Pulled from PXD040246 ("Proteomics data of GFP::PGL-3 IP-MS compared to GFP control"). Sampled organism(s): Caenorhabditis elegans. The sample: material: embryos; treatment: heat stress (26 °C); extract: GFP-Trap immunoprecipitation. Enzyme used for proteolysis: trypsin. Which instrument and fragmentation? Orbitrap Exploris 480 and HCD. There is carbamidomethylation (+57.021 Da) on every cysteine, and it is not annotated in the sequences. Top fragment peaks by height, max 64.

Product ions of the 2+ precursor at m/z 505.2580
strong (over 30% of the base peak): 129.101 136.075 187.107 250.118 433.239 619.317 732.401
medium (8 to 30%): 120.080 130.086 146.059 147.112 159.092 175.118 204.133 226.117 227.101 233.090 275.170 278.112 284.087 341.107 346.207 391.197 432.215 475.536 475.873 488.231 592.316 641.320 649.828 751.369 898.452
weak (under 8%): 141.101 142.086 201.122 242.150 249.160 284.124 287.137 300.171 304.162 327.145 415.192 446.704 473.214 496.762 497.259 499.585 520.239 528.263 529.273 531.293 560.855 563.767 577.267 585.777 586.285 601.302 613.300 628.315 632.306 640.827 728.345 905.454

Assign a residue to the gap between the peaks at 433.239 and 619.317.
The gap comes to 186.078. The residue that fits is tryptophan (W), residue mass 186.079.

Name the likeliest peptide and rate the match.
#1 NYLWSAAGK - 99%

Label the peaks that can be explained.
129.10 → y1-H2O
130.09 → y1-NH3
136.08 → imm Y
147.11 → y1
159.09 → imm W
187.11 → y2-NH3
204.13 → y2
250.12 → a2
275.17 → y3
278.11 → b2
300.17 → internal-LW
346.21 → y4
391.20 → b3
433.24 → y5
601.30 → y6-H2O
619.32 → y6
732.40 → y7

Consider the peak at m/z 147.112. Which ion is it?
m/z 147.112 is y1: the last residue (K), charge 1+.

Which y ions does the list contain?
y1, y2, y3, y4, y5, y6 and y7.

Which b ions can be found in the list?
b2 and b3.

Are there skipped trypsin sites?
No missed cleavages.